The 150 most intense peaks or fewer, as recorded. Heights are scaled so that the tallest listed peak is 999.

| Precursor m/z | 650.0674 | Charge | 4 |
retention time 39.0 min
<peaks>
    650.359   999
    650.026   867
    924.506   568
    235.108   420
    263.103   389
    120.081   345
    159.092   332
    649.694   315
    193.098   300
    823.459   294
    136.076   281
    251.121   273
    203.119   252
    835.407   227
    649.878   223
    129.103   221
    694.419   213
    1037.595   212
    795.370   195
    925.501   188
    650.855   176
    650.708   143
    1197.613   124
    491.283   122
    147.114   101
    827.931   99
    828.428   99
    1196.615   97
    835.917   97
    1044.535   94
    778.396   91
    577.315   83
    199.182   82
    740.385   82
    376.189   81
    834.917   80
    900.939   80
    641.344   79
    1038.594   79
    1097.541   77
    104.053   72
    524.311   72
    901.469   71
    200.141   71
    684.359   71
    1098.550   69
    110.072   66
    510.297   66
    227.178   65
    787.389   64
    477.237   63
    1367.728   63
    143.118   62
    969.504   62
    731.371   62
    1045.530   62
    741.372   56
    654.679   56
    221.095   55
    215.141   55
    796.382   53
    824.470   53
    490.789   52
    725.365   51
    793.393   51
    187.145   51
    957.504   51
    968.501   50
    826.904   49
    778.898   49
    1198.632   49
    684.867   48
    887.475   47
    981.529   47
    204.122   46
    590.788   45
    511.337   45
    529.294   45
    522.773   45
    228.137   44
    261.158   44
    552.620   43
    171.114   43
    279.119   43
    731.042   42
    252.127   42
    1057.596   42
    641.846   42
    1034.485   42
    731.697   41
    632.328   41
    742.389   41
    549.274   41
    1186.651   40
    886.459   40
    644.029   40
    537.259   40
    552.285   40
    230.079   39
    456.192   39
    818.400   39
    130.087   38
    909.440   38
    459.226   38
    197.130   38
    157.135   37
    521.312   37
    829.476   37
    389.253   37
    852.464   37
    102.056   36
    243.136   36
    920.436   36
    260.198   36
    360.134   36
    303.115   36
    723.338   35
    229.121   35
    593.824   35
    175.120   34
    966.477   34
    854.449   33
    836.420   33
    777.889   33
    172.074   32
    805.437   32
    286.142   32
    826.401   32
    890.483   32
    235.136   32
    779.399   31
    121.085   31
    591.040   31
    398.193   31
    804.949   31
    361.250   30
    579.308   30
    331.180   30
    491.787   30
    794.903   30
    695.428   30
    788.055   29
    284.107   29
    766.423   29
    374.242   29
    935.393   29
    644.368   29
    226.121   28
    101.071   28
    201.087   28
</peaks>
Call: GYWNDIGHPWDVLSANNHFLNK, high
Modified residues: none
Theoretical neutral mass: 2596.2248 Da
Mass error: +6.1 ppm
Explained intensity: 20%
Cleavages seen: 12 of 21
Protein's organism: Methanococcus maripaludis
Assigned peaks: y(1) at 147.114, y(2) at 261.158, y(3) at 374.242, y(4) at 521.312, y(7) at 886.459, y(8) at 957.504, y(9) at 1044.535, y(9)(2+) at 522.773, y(10)(2+) at 579.308, y(14)(2+) at 827.931, y(14)(3+) at 552.285, y(17)(2+) at 981.529, y(17)(3+) at 654.679, y(19)(3+) at 731.042, b(2) at 221.095, y(1)-H2O at 129.103, y(1)-NH3 at 130.087, y(5)-NH3 at 641.344, a(2) at 193.098, int(DIG) at 286.142, immonium H at 110.072, immonium F at 120.081, immonium Y at 136.076, immonium W at 159.092, immonium F M+1 at 121.085, y(14)(3+) M+1 at 552.620, y(19)(3+) M+1 at 731.371, y(14)(2+) M+1 at 828.428, y(9) M+1 at 1045.530

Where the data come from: The study's record names Nitratidesulfovibrio vulgaris str. Hildenborough and Methanococcus maripaludis S2. Recorded for this sample: treatment: monoculture; material: whole cells; medium: CCMA medium, anaerobic, 37 °C; time: stationary phase. The protease here was trypsin. Spectra were recorded on Orbitrap Exploris 480 using HCD fragmentation.